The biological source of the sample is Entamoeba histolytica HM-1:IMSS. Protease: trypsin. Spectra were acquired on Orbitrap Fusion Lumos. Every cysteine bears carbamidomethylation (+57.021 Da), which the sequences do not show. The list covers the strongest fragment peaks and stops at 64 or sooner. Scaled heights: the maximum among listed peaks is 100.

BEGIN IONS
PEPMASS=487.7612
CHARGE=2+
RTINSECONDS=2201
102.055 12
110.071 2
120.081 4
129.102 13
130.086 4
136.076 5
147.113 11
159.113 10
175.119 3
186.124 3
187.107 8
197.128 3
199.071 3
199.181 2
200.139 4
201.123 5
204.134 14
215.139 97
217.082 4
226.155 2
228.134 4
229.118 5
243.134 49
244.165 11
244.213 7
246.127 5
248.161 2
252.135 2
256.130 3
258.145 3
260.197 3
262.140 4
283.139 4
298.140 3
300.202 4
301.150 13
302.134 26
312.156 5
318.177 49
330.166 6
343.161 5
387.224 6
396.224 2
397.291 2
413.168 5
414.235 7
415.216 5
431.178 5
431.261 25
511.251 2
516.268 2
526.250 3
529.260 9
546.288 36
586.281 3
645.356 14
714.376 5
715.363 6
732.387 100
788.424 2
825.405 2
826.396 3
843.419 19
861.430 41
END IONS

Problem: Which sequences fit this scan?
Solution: IESVDINGK [99%]

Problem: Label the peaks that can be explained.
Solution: 102.055 is immonium E, 129.102 is y_1-H2O, 130.086 is y_1-NH3, 147.113 is y_1, 186.124 is y_2-H2O, 187.107 is y_2-NH3, 199.071 is ES-H2O internal, 200.139 is IN-CO internal, 201.123 is DI-CO internal, 204.134 is y_2, 215.139 is a_2, 217.082 is ES internal, 228.134 is IN internal, 229.118 is DI internal, 243.134 is b_2, 301.150 is y_3-NH3, 302.134 is SVD internal, 312.156 is b_3-H2O, 318.177 is y_3, 330.166 is b_3, 343.161 is DIN internal, 414.235 is y_4-NH3, 415.216 is SVDI internal, 431.178 is ESVD internal, 431.261 is y_4, 526.250 is b_5-H2O, 529.260 is y_5-NH3, 546.288 is y_5, 645.356 is y_6, 714.376 is y_7-H2O, 715.363 is y_7-NH3, 732.387 is y_7, 843.419 is y_8-H2O, 861.430 is y_8